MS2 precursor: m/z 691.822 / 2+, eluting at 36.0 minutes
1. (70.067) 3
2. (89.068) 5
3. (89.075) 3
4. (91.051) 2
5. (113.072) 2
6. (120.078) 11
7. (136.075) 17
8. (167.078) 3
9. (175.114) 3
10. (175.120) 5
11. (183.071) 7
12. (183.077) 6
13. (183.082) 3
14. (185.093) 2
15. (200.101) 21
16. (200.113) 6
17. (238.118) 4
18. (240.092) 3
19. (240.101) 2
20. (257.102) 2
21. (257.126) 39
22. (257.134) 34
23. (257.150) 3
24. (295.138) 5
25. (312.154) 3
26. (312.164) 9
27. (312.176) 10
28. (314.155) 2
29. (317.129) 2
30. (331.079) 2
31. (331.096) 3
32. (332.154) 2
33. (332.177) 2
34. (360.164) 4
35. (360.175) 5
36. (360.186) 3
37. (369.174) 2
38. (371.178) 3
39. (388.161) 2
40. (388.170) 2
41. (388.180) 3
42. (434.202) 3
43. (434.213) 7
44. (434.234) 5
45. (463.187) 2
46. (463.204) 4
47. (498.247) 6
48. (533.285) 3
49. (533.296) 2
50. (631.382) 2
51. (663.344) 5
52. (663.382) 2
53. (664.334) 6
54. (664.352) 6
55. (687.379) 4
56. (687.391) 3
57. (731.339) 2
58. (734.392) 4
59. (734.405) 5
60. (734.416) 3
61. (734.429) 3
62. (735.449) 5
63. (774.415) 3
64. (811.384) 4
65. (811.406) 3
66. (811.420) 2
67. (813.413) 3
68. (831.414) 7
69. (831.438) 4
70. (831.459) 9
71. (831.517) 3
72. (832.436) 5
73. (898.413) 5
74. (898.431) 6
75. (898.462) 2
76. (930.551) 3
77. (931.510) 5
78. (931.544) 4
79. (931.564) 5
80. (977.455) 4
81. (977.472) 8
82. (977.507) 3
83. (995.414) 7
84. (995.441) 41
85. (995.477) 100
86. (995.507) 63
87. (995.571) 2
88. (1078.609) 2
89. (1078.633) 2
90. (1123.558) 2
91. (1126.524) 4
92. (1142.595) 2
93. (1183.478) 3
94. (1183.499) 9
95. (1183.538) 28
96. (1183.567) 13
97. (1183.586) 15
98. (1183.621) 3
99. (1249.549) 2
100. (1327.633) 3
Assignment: AQGMPSFMVGAMR (99%)
Modifications: none
Molecular formula: C58H95N17O16S3
Monoisotopic mass: 1381.6305 Da
Matched intensity: 37%
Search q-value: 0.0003
Observed mass: 1381.629 Da
Fragment ions: 70.07 [immonium P]; 120.08 [immonium F]; 175.12 [y1]; 183.08 [b2-NH3]; 200.10 [b2]; 240.10 [b3-NH3]; 257.13 [b3]; 317.13 [internal QGM]; 360.18 [y3-NH3]; 388.16 [b4]; 434.21 [y4]; 463.20 [internal MPSF]; 498.25 [y9++]; 533.29 [y5]; 664.33 [y6]; 811.41 [y7]; 898.43 [y8]; 977.47 [y9-H2O]; 995.48 [y9]; 1126.52 [y10]; 1183.54 [y11]
Likely co-fragmented peptide: VVVVHEAPVFYGSGAEIAAR/3 at m/z 691.04, with 663.38 [b6]; 687.38 [y7]; 774.42 [y8]; 831.44 [y9]

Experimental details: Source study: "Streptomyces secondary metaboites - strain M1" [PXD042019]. Species of origin: Streptomyces globisporus. Sample details: strain: M1 (rhizosphere isolate); material: mycelium (intracellular proteins); time: 3 days; extract: tryptic/Lys-C peptides of TCA-precipitated protein. The proteins were cleaved with trypsin. Mass spectrometer used: TripleTOF 5600.